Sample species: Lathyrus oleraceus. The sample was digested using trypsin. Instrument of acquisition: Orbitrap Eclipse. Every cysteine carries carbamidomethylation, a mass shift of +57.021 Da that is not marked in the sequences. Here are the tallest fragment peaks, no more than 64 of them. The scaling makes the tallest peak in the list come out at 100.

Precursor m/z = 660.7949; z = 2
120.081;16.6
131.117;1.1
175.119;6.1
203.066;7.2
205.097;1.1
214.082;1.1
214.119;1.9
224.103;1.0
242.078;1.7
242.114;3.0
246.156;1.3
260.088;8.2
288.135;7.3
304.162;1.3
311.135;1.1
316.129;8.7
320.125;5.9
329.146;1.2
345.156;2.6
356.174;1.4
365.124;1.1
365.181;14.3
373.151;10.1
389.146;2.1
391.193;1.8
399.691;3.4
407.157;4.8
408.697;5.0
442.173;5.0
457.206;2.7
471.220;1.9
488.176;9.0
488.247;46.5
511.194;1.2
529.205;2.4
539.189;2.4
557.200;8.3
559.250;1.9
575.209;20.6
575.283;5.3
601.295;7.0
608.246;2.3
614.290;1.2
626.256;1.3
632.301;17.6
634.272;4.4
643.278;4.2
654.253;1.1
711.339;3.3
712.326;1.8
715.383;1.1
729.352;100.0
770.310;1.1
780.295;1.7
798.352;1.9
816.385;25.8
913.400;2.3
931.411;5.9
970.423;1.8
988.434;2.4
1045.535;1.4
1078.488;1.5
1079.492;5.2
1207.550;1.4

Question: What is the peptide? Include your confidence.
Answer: QGFGDSPGSPSER
How sure: high

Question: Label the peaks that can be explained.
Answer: F immonium (120.081), y1 (175.119), internal-DS (203.066), internal-GF (205.097), internal-SPG-18 (224.103), internal-GDS-18 (242.078), internal-SPG (242.114), internal-GDS (260.088), y2 (304.162), b3-17 (316.129), internal-FGD (320.125), internal-SPGS (329.146), y7-18^2+ (356.174), y7^2+ (365.181), b4-17 (373.151), y3 (391.193), y8-18^2+ (399.691), internal-FGDS (407.157), y8^2+ (408.697), y9-18^2+ (457.206), y4-17 (471.220), b5-17 (488.176), y4 (488.247), y11-18^2+ (559.250), b6-17 (575.209), y5 (575.283), y6-18 (614.290), y6 (632.301), y7-18 (711.339), y7-17 (712.326), y7 (729.352), y8 (816.385), y9-18 (913.400), y9 (931.411), y10-18 (970.423), y10 (988.434)

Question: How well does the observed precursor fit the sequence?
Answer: By calculation the m/z is 660.7944, which means an error of +0.8 ppm.

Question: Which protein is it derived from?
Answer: Protein TIC 40, chloroplastic (KIW84_054168, A0A9D4WSE0, Pisum sativum), residues 270 to 282.

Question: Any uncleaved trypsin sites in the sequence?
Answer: No missed sites.